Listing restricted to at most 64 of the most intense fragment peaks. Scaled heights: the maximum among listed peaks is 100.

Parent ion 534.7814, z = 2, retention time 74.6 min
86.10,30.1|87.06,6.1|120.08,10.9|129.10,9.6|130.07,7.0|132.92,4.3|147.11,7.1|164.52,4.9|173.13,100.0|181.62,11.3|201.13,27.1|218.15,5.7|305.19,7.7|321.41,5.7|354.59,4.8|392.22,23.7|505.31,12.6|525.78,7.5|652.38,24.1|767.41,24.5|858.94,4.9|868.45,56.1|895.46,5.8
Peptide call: SLTDFISSAK, secure, 99%
Molecular formula: C47H77N11O17; Precursor error: -1.5 ppm; Explained intensity: 86%; Backbone bonds with an ion: 8 of 9; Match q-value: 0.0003
Explained peaks:
mz,ion
173.13,a2
868.45,y8
86.10,Imm-L/I
201.13,b2
767.41,y7
652.38,y6
392.22,y4
505.31,y5
120.08,Imm-F
129.10,y1-H2O
305.19,y3
525.78,parent-H2O++
147.11,y1
218.15,y2

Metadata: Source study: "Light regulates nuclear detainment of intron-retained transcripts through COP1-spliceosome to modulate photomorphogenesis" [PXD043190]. Sample organism: Arabidopsis thaliana. Conditions of this sample: genotype: DCS2 overexpression (YFP tag); treatment: immunoprecipitation bait DCS2 (YFP tag). Protein cleavage by trypsin. Instrument: Orbitrap Fusion; fragmentation: HCD.